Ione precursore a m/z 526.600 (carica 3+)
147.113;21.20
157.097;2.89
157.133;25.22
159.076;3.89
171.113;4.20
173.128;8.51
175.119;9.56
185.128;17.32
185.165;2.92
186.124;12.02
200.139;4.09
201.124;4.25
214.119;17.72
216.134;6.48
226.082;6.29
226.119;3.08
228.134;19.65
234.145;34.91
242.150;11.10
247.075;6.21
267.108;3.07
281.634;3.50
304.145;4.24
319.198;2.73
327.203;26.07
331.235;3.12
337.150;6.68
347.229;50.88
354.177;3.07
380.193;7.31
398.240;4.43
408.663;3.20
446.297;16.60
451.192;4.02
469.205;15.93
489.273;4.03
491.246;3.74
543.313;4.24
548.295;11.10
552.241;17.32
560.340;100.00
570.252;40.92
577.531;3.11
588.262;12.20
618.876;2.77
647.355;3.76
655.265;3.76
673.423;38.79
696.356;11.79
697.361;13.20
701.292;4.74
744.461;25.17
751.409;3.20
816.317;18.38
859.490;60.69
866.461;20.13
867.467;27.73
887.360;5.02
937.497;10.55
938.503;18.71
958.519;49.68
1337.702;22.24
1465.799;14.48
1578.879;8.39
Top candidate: ENKDTMDAINVLSK
Certainty: 99%
PTMs: none; Formula: C65H112N18O25S; Calculated mass: 1576.7767 Da; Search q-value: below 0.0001; Observed mass: 1576.778 Da; Residues whose order the peaks leave open: E1-T5
Marked peaks:
* 147.113 = y1
* 234.145 = y2
* 347.229 = y3
* 446.297 = y4
* 560.340 = y5
* 673.423 = y6
* 744.461 = y7
* 859.490 = y8
* 588.262 = b5
* 216.134 = y2-H2O
* 543.313 = y5-NH3
* 226.082 = b2-H2O
* 354.177 = b3-H2O
* 469.205 = b4-H2O
* 570.252 = b5-H2O
* 701.292 = b6-H2O
* 816.317 = b7-H2O
* 408.663 = b7-H2O 2+
* 887.360 = b8-H2O
* 157.133 = internal AI-CO
* 173.128 = internal LS-CO
* 185.128 = internal AI
* 186.124 = internal NV-CO
* 200.139 = internal IN-CO
* 201.124 = internal LS
* 214.119 = internal NV
* 228.134 = internal IN
* 247.075 = internal MD
* 327.203 = internal INV
* 398.240 = internal AINV

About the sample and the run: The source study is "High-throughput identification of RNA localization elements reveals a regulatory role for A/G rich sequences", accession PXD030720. Biological source: Mus musculus. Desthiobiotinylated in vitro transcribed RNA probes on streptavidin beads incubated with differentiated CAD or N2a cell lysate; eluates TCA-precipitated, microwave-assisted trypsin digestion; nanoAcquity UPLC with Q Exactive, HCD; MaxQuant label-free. Recorded for this sample: material: RNA pull-down eluate from differentiated neuronal cell lysate; extract: desthiobiotinylated RNA affinity purification. Digest: trypsin. Recorded on Q Exactive HF. Note that fragments of known charge are reported as if singly charged.